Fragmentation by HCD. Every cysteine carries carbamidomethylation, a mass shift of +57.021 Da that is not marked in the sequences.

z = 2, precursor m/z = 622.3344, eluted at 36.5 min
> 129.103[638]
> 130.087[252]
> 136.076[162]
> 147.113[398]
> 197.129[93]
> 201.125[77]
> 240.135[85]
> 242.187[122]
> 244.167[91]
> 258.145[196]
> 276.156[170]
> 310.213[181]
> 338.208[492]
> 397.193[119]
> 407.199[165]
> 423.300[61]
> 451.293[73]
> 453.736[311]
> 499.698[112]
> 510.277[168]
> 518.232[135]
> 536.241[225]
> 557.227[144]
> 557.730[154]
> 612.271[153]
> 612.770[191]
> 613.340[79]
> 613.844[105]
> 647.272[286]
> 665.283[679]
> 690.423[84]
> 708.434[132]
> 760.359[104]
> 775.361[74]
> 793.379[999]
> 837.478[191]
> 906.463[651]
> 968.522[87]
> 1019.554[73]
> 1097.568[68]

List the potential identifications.
[-17.0265]-QLILKEEMEK (prob. 99%)

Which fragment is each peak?
y1-H2O 129.103; y1-NH3 130.087; y1 147.113; a2 197.129; int. LK 242.187; y2-H2O 258.145; y2 276.156; a3 310.213; b3 338.208; y6++ 397.193; y3 407.199; a4 423.300; b4 451.293; y7++ 453.736; y8++ 510.277; y4-H2O 518.232; y4 536.241; y5-H2O 647.272; y5 665.283; b6-H2O 690.423; b6 708.434; y6-H2O 775.361; y6 793.379; b7 837.478; y7 906.463; b8 968.522; y8 1019.554; b9 1097.568

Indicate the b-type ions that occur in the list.
b3, b4, b6, b7, b8 and b9.